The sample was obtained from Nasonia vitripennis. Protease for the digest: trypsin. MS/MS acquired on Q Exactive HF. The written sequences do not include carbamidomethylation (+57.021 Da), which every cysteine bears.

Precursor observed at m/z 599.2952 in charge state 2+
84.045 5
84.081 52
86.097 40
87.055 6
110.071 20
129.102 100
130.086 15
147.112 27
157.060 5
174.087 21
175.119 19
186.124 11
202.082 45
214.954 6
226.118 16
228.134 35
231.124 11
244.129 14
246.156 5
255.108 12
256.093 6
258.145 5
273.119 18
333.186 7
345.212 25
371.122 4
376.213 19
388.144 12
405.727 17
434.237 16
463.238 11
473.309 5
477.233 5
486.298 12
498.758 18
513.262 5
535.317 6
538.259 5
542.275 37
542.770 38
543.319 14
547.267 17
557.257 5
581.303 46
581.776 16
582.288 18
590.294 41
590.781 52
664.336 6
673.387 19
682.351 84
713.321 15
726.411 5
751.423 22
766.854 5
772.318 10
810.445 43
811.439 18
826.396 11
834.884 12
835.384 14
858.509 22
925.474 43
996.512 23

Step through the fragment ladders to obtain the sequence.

From precursor m/z 599.2952 and charge 2+, the neutral mass comes to 1196.576 Da.

In the y series, reading runs from the C-terminus and begins at water plus a proton (19.018):
y1 175.119: +156.101 = R
y2 246.156: +71.037 = A
y3 333.186: +87.030 = S
y4 434.237: +101.051 = T
y5 581.303: +147.066 = F
y6 682.351: +101.048 = T
y7 810.445: +128.094 = K
y8 925.474: +115.029 = D
y9 996.512: +71.038 = A
Mass difference, last y ion to MH+: 201.07 = a mass that would fit N + S

b ladder (N-terminus first), start = proton (1.007):
b2 202.082: +201.075 = a mass that would fit N + S
b3 273.119: +71.037 = A
b4 388.144: +115.025 = D

Partial sequence: {201.075}ADKTFTSAR.

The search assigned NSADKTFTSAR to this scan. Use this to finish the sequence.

201.075 Da is NS, whose residues add up to 201.075.
Peptide mass: 1196.579 Da (calculated).

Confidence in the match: 99%
Labelled peaks:
  175.119 y1
  246.156 y2
  333.186 y3
  434.237 y4
  581.303 y5
  682.351 y6
  810.445 y7
  405.727 y7(2+)
  925.474 y8
  463.238 y8(2+)
  996.512 y9
  498.758 y9(2+)
  542.275 y10(2+)
  202.082 b2
  273.119 b3
  388.144 b4
  664.336 y6-H2O
  255.108 b3-H2O
  256.093 b3-NH3
  371.122 b4-NH3
  87.055 a1
  174.087 a2
  590.294 precursor-H2O(2+)
  590.781 precursor-NH3(2+)
  244.129 internal DK
  84.081 Imm-K-NH3